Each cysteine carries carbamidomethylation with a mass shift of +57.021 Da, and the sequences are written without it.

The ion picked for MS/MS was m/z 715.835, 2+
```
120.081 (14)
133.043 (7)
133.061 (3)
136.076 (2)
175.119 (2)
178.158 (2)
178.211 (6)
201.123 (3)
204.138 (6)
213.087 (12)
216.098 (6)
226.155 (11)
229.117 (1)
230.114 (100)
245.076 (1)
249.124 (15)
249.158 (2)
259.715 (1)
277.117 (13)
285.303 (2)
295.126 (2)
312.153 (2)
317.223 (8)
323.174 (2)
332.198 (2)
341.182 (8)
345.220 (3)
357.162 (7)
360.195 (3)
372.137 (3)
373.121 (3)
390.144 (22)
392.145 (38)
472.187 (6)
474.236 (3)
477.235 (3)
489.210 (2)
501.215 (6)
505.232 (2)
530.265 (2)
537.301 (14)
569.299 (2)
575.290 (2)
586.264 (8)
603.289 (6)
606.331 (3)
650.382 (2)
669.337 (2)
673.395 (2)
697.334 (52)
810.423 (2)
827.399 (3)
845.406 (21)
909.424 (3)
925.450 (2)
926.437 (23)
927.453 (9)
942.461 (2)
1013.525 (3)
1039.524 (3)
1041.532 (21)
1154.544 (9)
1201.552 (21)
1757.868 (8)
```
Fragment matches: 133.061 (y1 +N); 230.114 (y2 +P); 390.144 (y3 +C); 489.210 (y4 +V); 586.264 (y5 +P); 926.437 (y8 +PKD); 1039.524 (y9 +L); 1154.544 (y10 +D); 277.117 (b2 +FE); 392.145 (b3 +D); 505.232 (b4 +L); 845.406 (b7 +PKD); 942.461 (b8 +P); 1041.532 (b9 +V); 1201.552 (b10 +C); 213.087 (y2-NH3); 373.121 (y3-NH3); 472.187 (y4-NH3); 909.424 (y8-NH3); 827.399 (b7-H2O); 249.124 (a2); 477.235 (a4); 1013.525 (a9); 201.123 (internal-DL-CO); 226.155 (internal-PK); 229.117 (internal-DL); 245.076 (internal-ED); 312.153 (internal-DPV); 341.182 (internal-PKD); 537.301 (internal-PKDPV); 697.334 (internal-PKDPVC); 120.081 (imm F); 133.043 (imm C(cam))
Putative peptide: FEDLPKDPVCPN, probability 99%
Modified residues: only the fixed ones; Elemental formula: C63H95N15O21S; Share of listed intensity explained: 81%; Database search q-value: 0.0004; Residues the ladder does not order: F1-E2, P5-D7

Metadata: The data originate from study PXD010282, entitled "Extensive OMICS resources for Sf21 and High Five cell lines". Organisms in this study: Spodoptera frugiperda and Trichoplusia ni. Recorded for this sample: strain: High Five; material: cells; extract: tryptic peptides, high pH reversed-phase prefractionated; method: MaxQuant Andromeda peak list, HCD FTMS. Protease used: trypsin. These are deconvoluted peaks, so an ion of higher charge, the precursor included, can appear at its 1+ m/z.